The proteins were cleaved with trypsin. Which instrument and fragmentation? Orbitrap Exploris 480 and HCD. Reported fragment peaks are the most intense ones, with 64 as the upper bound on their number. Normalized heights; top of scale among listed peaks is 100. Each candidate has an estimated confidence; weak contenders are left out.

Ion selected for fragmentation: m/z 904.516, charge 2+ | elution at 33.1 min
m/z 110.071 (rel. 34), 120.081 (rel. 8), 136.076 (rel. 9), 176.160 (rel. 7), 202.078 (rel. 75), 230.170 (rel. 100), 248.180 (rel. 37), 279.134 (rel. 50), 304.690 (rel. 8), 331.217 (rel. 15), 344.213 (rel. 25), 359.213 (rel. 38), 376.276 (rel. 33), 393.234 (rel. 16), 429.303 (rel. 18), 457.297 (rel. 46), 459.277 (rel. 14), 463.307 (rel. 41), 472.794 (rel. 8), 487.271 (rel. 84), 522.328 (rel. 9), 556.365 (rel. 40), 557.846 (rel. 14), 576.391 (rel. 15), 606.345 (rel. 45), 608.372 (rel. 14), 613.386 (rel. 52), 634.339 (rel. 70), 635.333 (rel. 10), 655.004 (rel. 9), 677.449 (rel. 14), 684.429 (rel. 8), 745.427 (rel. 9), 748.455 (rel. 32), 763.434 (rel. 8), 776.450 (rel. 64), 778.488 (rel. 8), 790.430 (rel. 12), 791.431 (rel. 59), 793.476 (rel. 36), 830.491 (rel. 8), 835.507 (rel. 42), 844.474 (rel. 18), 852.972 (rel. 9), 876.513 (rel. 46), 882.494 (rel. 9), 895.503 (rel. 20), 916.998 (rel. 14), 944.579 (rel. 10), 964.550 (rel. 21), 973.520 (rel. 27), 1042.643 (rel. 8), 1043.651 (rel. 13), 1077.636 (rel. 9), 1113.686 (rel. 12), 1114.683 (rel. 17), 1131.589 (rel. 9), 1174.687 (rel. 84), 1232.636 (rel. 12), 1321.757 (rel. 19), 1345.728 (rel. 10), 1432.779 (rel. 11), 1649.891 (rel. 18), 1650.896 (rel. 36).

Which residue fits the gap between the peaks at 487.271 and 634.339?
The spacing of 147.068 matches phenylalanine (F), whose residue mass is 147.068.

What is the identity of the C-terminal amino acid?
Lysine, symbol K.

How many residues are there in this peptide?
A total of 12 residues.

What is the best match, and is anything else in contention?
[TMT6plex]-EQFPLEGTTISK[TMT6plex]
Confidence: firm
Next best: none in contention

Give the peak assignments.
230.170 intact tag, 487.271 b2, 1174.687 y9, 634.339 b3, 606.345 a3, 835.507 y6, 463.307 y2, 359.213 b1, 376.276 y1, 973.520 b6, 964.550 y7, 895.503 prec-H2O++, 1321.757 y10, 844.474 b5, 331.217 a1, 576.391 y3, 459.277 a2, 1232.636 b9, 1345.728 b10, 1077.636 y8, 1131.589 b8, 120.081 immonium F, 778.488 y5

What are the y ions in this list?
y1, y2, y3, y5, y6, y7, y8, y9 and y10.